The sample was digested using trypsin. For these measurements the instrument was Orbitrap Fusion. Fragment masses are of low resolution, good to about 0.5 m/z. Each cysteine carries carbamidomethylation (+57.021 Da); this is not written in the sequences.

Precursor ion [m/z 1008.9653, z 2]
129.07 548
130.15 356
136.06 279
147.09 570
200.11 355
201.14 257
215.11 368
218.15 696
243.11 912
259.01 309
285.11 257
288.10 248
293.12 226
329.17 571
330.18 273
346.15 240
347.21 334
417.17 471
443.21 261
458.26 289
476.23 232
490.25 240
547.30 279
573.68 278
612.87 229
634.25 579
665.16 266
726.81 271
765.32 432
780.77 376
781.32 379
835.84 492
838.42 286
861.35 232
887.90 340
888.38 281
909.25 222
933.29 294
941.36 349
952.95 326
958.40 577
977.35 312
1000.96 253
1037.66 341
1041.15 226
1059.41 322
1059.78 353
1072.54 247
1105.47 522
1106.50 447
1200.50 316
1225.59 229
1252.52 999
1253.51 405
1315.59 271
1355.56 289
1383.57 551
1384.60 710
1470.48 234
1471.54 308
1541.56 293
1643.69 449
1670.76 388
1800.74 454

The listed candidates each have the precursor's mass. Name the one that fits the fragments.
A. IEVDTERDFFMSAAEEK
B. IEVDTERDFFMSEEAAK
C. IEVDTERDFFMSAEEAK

C (IEVDTERDFFMSAEEAK). b and y ions that find a matching peak: 16 for A, 15 for B and 20 for C.

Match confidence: very high, 99%
Annotated peaks: 129.07: y1-H2O | 147.09: y1 | 200.11: y2-H2O | 215.11: a2 | 218.15: y2 | 243.11: b2 | 329.17: y3-H2O | 347.21: y3 | 458.26: y4-H2O | 476.23: y4 | 547.30: y5 | 634.25: y6 | 726.81: b12-H2O^2 | 765.32: y7 | 781.32: y13^2 | 835.84: b14^2 | 838.42: y14^2 | 887.90: y15^2 | 941.36: b8-NH3 | 958.40: b8 | 1059.41: y9 | 1105.47: b9 | 1106.50: b9 iso1 | 1252.52: b10 | 1253.51: b10 iso1 | 1355.56: a11 | 1383.57: b11 | 1541.56: b13 | 1670.76: b14